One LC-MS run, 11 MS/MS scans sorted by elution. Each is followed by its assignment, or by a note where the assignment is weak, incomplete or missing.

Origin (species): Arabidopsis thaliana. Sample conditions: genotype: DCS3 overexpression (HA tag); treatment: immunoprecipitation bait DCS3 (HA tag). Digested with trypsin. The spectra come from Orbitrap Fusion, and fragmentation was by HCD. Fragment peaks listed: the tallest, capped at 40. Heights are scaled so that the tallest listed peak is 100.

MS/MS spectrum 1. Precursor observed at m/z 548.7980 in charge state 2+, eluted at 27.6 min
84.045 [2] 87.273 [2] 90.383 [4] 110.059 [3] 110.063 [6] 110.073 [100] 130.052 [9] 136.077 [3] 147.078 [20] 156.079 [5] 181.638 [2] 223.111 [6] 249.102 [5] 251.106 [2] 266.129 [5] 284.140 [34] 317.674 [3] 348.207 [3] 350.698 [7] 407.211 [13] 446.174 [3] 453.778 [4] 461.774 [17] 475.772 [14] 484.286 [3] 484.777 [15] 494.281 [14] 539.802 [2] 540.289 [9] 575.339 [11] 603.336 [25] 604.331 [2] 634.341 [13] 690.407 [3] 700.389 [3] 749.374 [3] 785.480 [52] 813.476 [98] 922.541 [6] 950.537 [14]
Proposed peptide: SYRPVPLHQ (99%)
Molecular formula: C50H77N15O13; Order taken from the database: S1-Y2, P4-V5
Identified fragments:
| m/z | ion |
|---|---|
| 110.073 | imm H |
| 813.476 | b7 |
| 785.480 | a7 |
| 284.140 | y2 |
| 603.336 | b5 |
| 147.078 | y1 |
| 950.537 | b8 |
| 494.281 | y4 |
| 475.772 | b8²⁺ |
| 407.211 | b3 |
| 575.339 | a5 |
| 130.052 | y1-NH3 |
| 540.289 | parent-NH3²⁺ |
| 350.698 | b6²⁺ |
| 922.541 | a8 |
| 223.111 | a2 |
| 266.129 | y2-H2O |
| 690.407 | y6 |
| 348.207 | PLH internal |
| 136.077 | imm Y |
| 700.389 | b6 |
| 84.045 | imm Q-NH3 |
| 251.106 | b2 |
| 539.802 | parent-H2O²⁺ |

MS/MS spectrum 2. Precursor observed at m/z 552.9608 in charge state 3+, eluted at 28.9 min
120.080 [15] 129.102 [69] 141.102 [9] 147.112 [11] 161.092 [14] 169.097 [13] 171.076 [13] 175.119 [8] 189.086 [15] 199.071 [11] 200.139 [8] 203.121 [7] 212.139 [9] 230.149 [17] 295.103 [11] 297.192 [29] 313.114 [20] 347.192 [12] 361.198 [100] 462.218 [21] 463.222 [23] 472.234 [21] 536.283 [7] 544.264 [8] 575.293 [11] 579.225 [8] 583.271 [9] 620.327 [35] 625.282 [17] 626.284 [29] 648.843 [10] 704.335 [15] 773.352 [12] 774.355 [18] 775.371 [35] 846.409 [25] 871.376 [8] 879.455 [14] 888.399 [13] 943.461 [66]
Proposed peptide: TSTKPAKPAAEVDWR (99%)
Molecular formula: C73H117N21O23; Species: Arabidopsis thaliana; Order taken from the database: T1-S2, T3-K4, P5-A6, V12-D13
Identified fragments:
| m/z | ion |
|---|---|
| 361.198 | y2 |
| 943.461 | y8 |
| 620.327 | y11²⁺ |
| 775.371 | y6 |
| 297.192 | KPA internal |
| 846.409 | y7 |
| 472.234 | y8²⁺ |
| 230.149 | TK internal |
| 189.086 | b2 |
| 704.335 | y5 |
| 161.092 | a2 |
| 169.097 | PA internal |
| 171.076 | b2-H2O |
| 575.293 | y4 |
| 648.843 | b13²⁺ |
| 212.139 | TK-H2O internal |
| 583.271 | PAAEVD internal |
| 141.102 | PA-CO internal |
| 175.119 | y1 |
| 200.139 | AK internal |
| 536.283 | y9²⁺ |

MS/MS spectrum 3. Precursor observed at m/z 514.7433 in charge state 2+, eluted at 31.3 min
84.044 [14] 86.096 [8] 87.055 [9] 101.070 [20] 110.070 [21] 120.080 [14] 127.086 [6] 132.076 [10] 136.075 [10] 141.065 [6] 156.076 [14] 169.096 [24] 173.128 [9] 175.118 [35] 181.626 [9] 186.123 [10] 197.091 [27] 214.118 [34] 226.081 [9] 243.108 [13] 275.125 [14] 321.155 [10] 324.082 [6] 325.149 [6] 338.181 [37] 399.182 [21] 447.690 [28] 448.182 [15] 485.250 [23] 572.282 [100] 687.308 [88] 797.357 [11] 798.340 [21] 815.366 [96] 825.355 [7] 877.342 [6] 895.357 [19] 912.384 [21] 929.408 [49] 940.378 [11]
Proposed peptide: VNQDSFYR (99%)
Molecular formula: C45H65N13O15; Order taken from the database: none
Identified fragments:
| m/z | ion |
|---|---|
| 572.282 | y4 |
| 815.366 | y6 |
| 687.308 | y5 |
| 929.408 | y7 |
| 338.181 | y2 |
| 175.118 | y1 |
| 214.118 | b2 |
| 197.091 | b2-NH3 |
| 485.250 | y3 |
| 399.182 | y6-H2O²⁺ |
| 798.340 | y6-NH3 |
| 912.384 | y7-NH3 |
| 101.070 | imm Q |
| 84.044 | imm Q-NH3 |
| 120.080 | imm F |
| 243.108 | NQ internal |
| 797.357 | y6-H2O |
| 186.123 | a2 |
| 321.155 | y2-NH3 |
| 136.075 | imm Y |
| 87.055 | imm N |
| 325.149 | b3-NH3 |

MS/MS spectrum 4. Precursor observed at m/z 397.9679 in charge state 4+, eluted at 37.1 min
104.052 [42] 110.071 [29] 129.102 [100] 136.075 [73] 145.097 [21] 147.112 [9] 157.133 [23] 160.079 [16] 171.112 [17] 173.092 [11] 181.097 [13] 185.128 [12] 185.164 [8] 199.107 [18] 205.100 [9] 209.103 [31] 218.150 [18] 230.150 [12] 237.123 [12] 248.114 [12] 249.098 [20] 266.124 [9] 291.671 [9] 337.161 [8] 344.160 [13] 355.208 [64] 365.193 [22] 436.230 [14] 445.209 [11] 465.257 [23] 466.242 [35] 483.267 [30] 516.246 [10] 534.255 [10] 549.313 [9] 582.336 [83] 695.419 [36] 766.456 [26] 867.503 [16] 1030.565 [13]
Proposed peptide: MTKPTYTAIVQHAK (99%)
Molecular formula: C71H117N19O20S; Order taken from the database: M1-K3, P4-T5
Identified fragments:
| m/z | ion |
|---|---|
| 129.102 | y1-H2O |
| 582.336 | y5 |
| 136.075 | imm Y |
| 355.208 | y3 |
| 104.052 | imm M |
| 695.419 | y6 |
| 466.242 | y4-NH3 |
| 209.103 | HA internal |
| 483.267 | y4 |
| 110.071 | imm H |
| 766.456 | y7 |
| 465.257 | y4-H2O |
| 157.133 | AI-CO internal |
| 365.193 | VQH internal |
| 145.097 | TA-CO internal |
| 199.107 | PT internal |
| 218.150 | y2 |
| 171.112 | PT-CO internal |
| 867.503 | y8 |
| 436.230 | VQHA internal |
| 181.097 | b3²⁺ |
| 1030.565 | y9 |
| 344.160 | b3-NH3 |
| 230.150 | TK internal |
| 185.128 | AI internal |
| 173.092 | TA internal |
| 534.255 | PTYTA internal |
| 266.124 | QH internal |
| 205.100 | a2 |
| 147.112 | y1 |
| 291.671 | y5²⁺ |
| 337.161 | QHA internal |

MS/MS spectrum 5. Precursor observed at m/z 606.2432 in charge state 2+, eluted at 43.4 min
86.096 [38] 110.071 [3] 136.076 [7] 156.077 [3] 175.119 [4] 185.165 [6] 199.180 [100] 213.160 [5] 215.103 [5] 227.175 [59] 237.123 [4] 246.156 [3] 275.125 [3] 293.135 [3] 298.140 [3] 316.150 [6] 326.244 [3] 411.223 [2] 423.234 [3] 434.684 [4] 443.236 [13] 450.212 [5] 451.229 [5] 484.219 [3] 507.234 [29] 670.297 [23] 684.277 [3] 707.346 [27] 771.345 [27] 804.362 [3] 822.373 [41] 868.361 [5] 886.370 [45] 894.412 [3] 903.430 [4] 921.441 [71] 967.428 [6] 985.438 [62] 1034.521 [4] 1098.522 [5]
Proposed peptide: HMDGSGVNTYM (45%) / none of these (55%)
Identified fragments:
| m/z | ion |
|---|---|
| 771.345 | y7 |
| 136.076 | imm Y |
| 110.071 | imm H |
| 684.277 | b7 |

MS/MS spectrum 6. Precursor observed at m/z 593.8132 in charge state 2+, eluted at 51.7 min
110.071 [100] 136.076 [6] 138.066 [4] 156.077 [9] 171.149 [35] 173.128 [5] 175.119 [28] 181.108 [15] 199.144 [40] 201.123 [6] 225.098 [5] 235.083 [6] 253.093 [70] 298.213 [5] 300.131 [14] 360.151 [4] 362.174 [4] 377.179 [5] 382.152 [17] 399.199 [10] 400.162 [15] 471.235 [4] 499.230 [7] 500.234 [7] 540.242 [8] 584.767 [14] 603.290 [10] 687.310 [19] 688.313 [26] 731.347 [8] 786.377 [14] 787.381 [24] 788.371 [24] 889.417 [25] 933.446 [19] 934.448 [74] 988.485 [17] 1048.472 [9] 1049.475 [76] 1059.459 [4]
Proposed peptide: VVVTGGAGFVGSH (99%)
Molecular formula: C53H83N15O16; Order taken from the database: G6-A7, G8-F9, G11-S12
Identified fragments:
| m/z | ion |
|---|---|
| 110.071 | imm H |
| 199.144 | b2 |
| 171.149 | a2 |
| 889.417 | y10 |
| 788.371 | y9 |
| 988.485 | y11 |
| 300.131 | y3 |
| 399.199 | y4 |
| 603.290 | y6 |
| 156.077 | y1 |
| 731.347 | y8 |
| 298.213 | b3 |
| 225.098 | y2-H2O |
| 138.066 | y1-H2O |

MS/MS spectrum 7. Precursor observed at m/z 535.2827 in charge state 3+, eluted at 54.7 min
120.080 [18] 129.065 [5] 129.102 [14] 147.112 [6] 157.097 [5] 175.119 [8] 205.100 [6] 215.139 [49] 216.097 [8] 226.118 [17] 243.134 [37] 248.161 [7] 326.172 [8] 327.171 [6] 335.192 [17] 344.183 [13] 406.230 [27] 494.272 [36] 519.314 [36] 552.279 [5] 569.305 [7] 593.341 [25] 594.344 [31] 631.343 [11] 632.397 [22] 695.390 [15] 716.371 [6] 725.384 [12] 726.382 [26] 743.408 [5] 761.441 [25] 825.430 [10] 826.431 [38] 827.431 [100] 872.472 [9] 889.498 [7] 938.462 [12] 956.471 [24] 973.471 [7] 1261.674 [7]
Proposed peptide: no confident match

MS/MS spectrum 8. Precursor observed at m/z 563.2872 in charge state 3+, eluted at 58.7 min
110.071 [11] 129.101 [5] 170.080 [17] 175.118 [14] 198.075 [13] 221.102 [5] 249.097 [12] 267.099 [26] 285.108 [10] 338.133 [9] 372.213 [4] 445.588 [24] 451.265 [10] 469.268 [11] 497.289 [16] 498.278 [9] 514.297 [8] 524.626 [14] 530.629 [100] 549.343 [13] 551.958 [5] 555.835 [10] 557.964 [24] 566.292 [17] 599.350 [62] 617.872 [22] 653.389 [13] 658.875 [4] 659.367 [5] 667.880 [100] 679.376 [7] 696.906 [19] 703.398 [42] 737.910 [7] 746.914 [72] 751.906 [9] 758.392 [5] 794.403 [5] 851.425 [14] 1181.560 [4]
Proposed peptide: EHLKPTMGDIDLYR (90%)
Molecular formula: C74H118N20O23S; Order taken from the database: E1-M7, L12-Y13
Identified fragments:
| m/z | ion |
|---|---|
| 566.292 | y4 |
| 175.118 | y1 |
| 851.425 | y7 |
| 249.097 | b2-H2O |
| 110.071 | imm H |
| 451.265 | y3 |
| 679.376 | y5 |
| 794.403 | y6 |

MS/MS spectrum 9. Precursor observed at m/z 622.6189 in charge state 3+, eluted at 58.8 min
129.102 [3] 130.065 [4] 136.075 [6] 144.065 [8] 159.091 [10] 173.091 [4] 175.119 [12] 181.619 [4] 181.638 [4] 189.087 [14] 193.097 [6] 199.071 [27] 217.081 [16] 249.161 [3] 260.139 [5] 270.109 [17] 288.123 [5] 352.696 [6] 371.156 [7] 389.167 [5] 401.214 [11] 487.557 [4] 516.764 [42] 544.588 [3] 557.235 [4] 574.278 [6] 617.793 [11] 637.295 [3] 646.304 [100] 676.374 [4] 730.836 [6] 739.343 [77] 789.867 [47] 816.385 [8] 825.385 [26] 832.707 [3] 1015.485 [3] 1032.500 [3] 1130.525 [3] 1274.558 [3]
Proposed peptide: DTATWGSDAQEFRPER (65%) / DTATWGSNAEEFRPER (35%)
Different peptides fit this precursor.
Identified fragments for the first candidate:
| m/z | ion |
|---|---|
| 646.304 | y11²⁺ |
| 739.343 | y12²⁺ |
| 789.867 | y13²⁺ |
| 516.764 | y8²⁺ |
| 199.071 | b2-H2O |
| 825.385 | y14²⁺ |
| 270.109 | b3-H2O |
| 217.081 | b2 |
| 189.087 | a2 |
| 175.119 | y1 |
| 617.793 | y10²⁺ |
| 401.214 | y3 |
| 159.091 | imm W |
| 371.156 | b4-H2O |
| 352.696 | y5²⁺ |
| 574.278 | y9²⁺ |
| 730.836 | y12-NH3²⁺ |
| 389.167 | b4 |
| 173.091 | TA internal |
| 557.235 | b5-H2O |
| 637.295 | y11-H2O²⁺ |
| 1130.525 | y9-NH3 |
| 1015.485 | y8-NH3 |

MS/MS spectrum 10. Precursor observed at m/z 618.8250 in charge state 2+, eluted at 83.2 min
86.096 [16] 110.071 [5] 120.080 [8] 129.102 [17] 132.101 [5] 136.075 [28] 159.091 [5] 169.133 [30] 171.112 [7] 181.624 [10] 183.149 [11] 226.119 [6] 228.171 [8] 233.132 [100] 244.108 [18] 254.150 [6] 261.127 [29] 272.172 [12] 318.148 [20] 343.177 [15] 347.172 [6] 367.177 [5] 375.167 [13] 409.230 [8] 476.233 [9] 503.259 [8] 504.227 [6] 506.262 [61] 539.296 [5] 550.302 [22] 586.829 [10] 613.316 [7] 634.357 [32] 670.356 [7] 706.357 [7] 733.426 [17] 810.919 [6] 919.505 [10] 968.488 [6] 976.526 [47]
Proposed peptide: M(ox)IGWVKPGGYI (99%)
Molecular formula: C59H89N13O14S; Order taken from the database: M1-I2, P7-Y10
Identified fragments:
| m/z | ion |
|---|---|
| 233.132 | a2 |
| 506.262 | y5 |
| 976.526 | y9 |
| 634.357 | y6 |
| 261.127 | b2 |
| 136.075 | imm Y |
| 318.148 | b3 |
| 244.108 | GW internal |
| 733.426 | y7 |
| 86.096 | imm L/I |
| 343.177 | GWV internal |
| 375.167 | PGGY internal |
| 586.829 | parent-CH4SO²⁺ |
| 919.505 | y8 |
| 476.233 | a4 |
| 228.171 | VK internal |
| 171.112 | IG internal |
| 504.227 | b4 |
| 254.150 | b3-CH4SO |
| 159.091 | imm W |
| 132.101 | y1 |
| 539.296 | b5-CH4SO |

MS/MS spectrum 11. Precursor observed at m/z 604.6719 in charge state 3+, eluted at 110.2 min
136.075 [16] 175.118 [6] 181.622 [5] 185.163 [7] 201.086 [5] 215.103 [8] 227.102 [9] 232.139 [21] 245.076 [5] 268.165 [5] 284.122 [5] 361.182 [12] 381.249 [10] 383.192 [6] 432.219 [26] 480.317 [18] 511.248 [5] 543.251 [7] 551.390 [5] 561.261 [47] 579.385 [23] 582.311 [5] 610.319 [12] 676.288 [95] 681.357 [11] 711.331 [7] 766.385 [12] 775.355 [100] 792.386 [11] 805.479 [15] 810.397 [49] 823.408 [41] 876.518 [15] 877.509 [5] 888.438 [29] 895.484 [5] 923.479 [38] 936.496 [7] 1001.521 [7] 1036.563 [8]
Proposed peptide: VPGILVPEALGYGNWVK (90%)
Molecular formula: C87H134N20O22; Species: Arabidopsis thaliana; Order taken from the database: V1-L5, P7-E8, Y12-K17
Identified fragments:
| m/z | ion |
|---|---|
| 823.408 | y7 |
| 579.385 | b6 |
| 480.317 | b5 |
| 136.075 | imm Y |
| 876.518 | b9 |
| 805.479 | b8 |
| 766.385 | y6 |
| 381.249 | PGIL internal |
| 936.496 | y8 |
| 268.165 | PGI internal |
| 551.390 | a6 |